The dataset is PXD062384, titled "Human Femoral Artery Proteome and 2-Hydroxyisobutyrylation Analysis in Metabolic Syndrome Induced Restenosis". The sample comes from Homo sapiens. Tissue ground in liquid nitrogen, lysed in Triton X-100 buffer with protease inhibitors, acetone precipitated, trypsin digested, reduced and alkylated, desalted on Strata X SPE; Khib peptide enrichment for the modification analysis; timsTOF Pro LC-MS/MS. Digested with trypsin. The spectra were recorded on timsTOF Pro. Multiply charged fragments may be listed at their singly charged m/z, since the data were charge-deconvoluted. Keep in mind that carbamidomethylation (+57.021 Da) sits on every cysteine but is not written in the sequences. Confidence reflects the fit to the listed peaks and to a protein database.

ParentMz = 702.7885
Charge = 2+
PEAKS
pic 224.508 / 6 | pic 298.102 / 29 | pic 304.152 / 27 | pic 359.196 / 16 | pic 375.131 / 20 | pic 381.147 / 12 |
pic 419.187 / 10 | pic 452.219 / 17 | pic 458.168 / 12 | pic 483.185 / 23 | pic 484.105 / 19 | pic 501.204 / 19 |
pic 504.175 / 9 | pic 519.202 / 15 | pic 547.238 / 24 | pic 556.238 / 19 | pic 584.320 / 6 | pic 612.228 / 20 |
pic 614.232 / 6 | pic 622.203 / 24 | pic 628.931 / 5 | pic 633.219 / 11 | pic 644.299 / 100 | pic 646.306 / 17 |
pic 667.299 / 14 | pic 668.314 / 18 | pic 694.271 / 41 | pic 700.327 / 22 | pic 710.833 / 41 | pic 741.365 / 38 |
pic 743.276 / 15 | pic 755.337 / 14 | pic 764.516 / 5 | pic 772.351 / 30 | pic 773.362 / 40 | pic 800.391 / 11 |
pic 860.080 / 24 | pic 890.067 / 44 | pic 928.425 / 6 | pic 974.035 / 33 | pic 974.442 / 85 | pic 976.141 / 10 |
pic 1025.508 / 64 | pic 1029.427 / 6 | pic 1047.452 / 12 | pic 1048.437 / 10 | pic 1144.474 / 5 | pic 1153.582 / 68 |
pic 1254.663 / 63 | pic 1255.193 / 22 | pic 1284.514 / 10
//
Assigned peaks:
419.187	y3 +DER
547.238	y4 +Q
644.299	y5 +P
772.351	y6 +Q
1144.474	y9 +NEE
375.131	b3 +MEN
504.175	b4 +E
633.219	b5 +E
755.337	y6-NH3
743.276	b6-H2O
694.271	prec-NH3(2+)
Putative IDs:
1) MENEEQPQDER, confident, 99%
Mods: none; Formula: C54H85N17O25S; Mass error: +0.1 ppm; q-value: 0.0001; From protein: Transcription elongation factor A protein-like 4 (TCEAL4, Q96EI5); Location: 18-28; Taxon: Homo sapiens; Measured neutral mass: 1403.562 Da; Residues whose order the peaks leave open: M1-E2, D9-R11